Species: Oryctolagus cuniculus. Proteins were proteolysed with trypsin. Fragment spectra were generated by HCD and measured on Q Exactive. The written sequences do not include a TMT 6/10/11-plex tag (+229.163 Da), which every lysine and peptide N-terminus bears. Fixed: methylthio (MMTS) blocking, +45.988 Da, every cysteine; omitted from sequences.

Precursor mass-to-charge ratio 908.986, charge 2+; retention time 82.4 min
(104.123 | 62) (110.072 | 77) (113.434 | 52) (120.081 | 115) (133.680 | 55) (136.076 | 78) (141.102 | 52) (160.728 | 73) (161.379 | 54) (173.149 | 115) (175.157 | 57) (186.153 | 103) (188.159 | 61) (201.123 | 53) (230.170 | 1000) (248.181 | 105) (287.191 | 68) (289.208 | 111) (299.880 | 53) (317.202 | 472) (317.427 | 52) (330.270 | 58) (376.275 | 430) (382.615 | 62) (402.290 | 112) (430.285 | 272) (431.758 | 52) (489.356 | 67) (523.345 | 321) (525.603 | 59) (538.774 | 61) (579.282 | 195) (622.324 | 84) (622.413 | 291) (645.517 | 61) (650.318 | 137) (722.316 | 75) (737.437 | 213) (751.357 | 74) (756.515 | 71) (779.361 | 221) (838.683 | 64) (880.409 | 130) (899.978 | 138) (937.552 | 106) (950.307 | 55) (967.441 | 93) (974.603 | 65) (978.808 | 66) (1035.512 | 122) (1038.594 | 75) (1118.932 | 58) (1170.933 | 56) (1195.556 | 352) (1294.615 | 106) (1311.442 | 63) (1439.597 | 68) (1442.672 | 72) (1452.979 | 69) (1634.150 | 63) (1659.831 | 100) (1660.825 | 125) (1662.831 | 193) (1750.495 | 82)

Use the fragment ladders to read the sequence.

Given a precursor m/z of 908.986 and a charge of 2+, the neutral mass equals 1815.957 Da.

y series, read from the C-terminus, starting from water plus a proton (19.018):
y1 376.275: +357.257 = K(+229.16)
y2 523.345: +147.070 = F
y3 622.413: +99.068 = V
y4 737.437: +115.024 = D
y6 937.552: +200.115 = a gap that could be L/I + S, or T + V
y7 1038.594: +101.042 = T
The gap from the last y ion to the whole peptide (MH+) is 778.37, which corresponds to a gap that this step does not resolve

Reading the b ions from the N-terminus, with a proton (1.007) as the start:
b1 317.202: +316.195 = S with the terminal +229.16
b2 430.285: +113.083 = L/I
b3 579.282: +148.997 = C(+45.99)
b4 650.318: +71.036 = A
b5 779.361: +129.043 = E
b6 880.409: +101.048 = T
b7 967.441: +87.032 = S
b9 1195.556: +228.115 = a gap that could be D + L/I, or E + V
b10 1294.615: +99.059 = V
Remaining mass between the last b ion and MH+ - H2O: 504.34 = a gap that could be F + K(+229.16)

Across the two ladders, b 967.441 to the complement of y 737.437: 113.09 = L/I

The spectrum matches SLCAETSLDVFK, whose calculated mass is 1815.952 Da. Telling L from I takes more than these masses.

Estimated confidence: confident, 99%
Fragment ions: immonium F at 120.081 | SL internal at 201.123 | intact tag at 230.170 | a1 at 289.208 | b1 at 317.202 | y1 at 376.275 | a2 at 402.290 | b2 at 430.285 | y2 at 523.345 | b3 at 579.282 | a4 at 622.324 | y3 at 622.413 | b4 at 650.318 | y4 at 737.437 | b5 at 779.361 | b6 at 880.409 | prec-H2O(2+) at 899.978 | y6 at 937.552 | b7 at 967.441 | y7 at 1038.594 | b9 at 1195.556 | b10 at 1294.615